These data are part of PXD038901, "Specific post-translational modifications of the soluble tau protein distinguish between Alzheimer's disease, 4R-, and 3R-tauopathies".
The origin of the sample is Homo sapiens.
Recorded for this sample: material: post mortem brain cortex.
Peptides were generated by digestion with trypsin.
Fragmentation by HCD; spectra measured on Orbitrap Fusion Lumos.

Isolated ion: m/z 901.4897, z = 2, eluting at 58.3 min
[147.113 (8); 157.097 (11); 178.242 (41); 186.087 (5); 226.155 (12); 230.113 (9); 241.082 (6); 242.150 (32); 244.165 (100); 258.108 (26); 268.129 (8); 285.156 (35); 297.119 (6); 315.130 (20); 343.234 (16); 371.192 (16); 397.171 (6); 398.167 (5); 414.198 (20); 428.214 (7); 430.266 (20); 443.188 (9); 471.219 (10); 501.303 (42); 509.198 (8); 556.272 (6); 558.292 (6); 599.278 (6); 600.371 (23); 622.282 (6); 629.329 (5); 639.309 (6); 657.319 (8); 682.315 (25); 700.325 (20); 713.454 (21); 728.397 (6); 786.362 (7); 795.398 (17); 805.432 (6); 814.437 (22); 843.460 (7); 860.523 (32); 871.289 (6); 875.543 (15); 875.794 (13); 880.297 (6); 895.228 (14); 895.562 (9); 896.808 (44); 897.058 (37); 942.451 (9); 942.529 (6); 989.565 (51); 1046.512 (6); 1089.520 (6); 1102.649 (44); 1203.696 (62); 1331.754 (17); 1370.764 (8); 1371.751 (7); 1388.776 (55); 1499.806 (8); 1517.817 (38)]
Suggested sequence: (carb)-LQEGQTLEFLVASVPK
Est. probability: 0.70
Precursor neutral mass: 1800.965 Da
Peak annotations:
[147.113 (8) = y1; 157.097 (11) = b1; 178.242 (41) = ?; 186.087 (5) = int. GQ; 226.155 (12) = y2-H2O; 230.113 (9) = int. QT; 241.082 (6) = ?; 242.150 (32) = ?; 244.165 (100) = y2; 258.108 (26) = int. QE; 268.129 (8) = b2-NH3; 285.156 (35) = b2; 297.119 (6) = int. QEG-H2O; 315.130 (20) = int. QEG; 343.234 (16) = y3; 371.192 (16) = ?; 397.171 (6) = b3-NH3; 398.167 (5) = ?; 414.198 (20) = b3; 428.214 (7) = ?; 430.266 (20) = y4; 443.188 (9) = int. QEGQ; 471.219 (10) = b4; 501.303 (42) = y5; 509.198 (8) = ?; 556.272 (6) = ?; 558.292 (6) = ?; 599.278 (6) = b5; 600.371 (23) = y6; 622.282 (6) = ?; 629.329 (5) = ?; 639.309 (6) = ?; 657.319 (8) = ?; 682.315 (25) = b6-H2O; 700.325 (20) = b6; 713.454 (21) = y7; 728.397 (6) = ?; 786.362 (7) = ?; 795.398 (17) = b7-H2O; 805.432 (6) = ?; 814.437 (22) = y15-H2O++; 843.460 (7) = ?; 860.523 (32) = y8; 871.289 (6) = ?; 875.543 (15) = ?; 875.794 (13) = ?; 880.297 (6) = ?; 895.228 (14) = ?; 895.562 (9) = ?; 896.808 (44) = ?; 897.058 (37) = ?; 942.451 (9) = b8; 942.529 (6) = ?; 989.565 (51) = y9; 1046.512 (6) = ?; 1089.520 (6) = b9; 1102.649 (44) = y10; 1203.696 (62) = y11; 1331.754 (17) = y12; 1370.764 (8) = y13-H2O; 1371.751 (7) = y13-NH3; 1388.776 (55) = y13; 1499.806 (8) = y14-H2O; 1517.817 (38) = y14]